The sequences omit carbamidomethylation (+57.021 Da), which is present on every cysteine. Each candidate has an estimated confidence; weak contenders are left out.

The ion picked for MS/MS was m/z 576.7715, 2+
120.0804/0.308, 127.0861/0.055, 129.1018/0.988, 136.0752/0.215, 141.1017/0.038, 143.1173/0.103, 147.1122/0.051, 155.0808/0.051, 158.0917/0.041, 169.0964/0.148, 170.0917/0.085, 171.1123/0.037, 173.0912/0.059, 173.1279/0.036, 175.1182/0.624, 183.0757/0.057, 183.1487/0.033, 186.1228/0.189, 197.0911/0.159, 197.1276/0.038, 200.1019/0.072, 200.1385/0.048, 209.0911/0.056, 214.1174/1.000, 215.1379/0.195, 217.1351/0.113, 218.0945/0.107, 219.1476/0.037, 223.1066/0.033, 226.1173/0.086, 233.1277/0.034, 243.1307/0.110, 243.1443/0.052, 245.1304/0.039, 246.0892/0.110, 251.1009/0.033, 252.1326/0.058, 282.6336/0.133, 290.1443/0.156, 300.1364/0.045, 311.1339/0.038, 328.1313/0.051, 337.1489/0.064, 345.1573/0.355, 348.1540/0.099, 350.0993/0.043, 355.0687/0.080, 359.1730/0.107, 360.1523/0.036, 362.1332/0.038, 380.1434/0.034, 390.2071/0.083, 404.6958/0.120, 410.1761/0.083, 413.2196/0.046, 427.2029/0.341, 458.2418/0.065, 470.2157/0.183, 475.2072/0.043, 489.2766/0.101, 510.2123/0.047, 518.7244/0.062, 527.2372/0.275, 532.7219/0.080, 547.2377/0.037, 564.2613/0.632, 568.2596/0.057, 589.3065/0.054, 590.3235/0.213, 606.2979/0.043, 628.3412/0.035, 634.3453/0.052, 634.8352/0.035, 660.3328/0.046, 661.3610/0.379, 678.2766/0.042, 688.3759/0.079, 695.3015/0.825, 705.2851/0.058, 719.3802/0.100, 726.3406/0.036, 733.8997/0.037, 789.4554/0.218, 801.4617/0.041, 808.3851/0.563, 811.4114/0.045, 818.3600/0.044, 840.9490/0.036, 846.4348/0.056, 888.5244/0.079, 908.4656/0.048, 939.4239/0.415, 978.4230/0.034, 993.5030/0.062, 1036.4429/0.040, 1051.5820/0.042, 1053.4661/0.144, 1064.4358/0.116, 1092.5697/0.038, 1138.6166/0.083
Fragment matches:
- y1, 175.1182
- y2, 290.1443
- y3, 427.2029
- y4, 564.2613
- y4++, 282.6336
- y5, 695.3015
- y5++, 348.1540
- y6, 808.3851
- y6++, 404.6958
- y7, 939.4239
- y7++, 470.2157
- y8, 1053.4661
- y8++, 527.2372
- b2, 214.1174
- b3, 345.1573
- b4, 458.2418
- b6, 726.3406
- b8, 978.4230
- y1-NH3, 158.0917
- y3-NH3, 410.1761
- y4-NH3, 547.2377
- y5-NH3, 678.2766
- y8-NH3, 1036.4429
- y8-NH3++, 518.7244
- b2-NH3, 197.0911
- b3-NH3, 328.1313
- a2, 186.1228
- p-NH3++, 568.2596
- ML-CO internal, 217.1351
- NM-CO internal, 218.0945
- ML internal, 245.1304
- NM internal, 246.0892
- NML internal, 359.1730
Possible peptides:
* VNMLMHHDR [near certain]
PTMs: none | Theoretical neutral mass: 1151.5328 Da | Matched intensity: 55% | Backbone bonds with an ion: 8 of 8 | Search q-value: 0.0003 | Specificity: one end was not made by the enzyme | Residues the ladder does not order: none

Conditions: Derived from Mus musculus. Conditions of this sample: strain: C57BL/6J; material: quadriceps muscle; extract: multiplexed kinase inhibitor bead enrichment. Digestion was done with trypsin. Tandem mass spectra were obtained on Q Exactive HF by means of HCD fragmentation.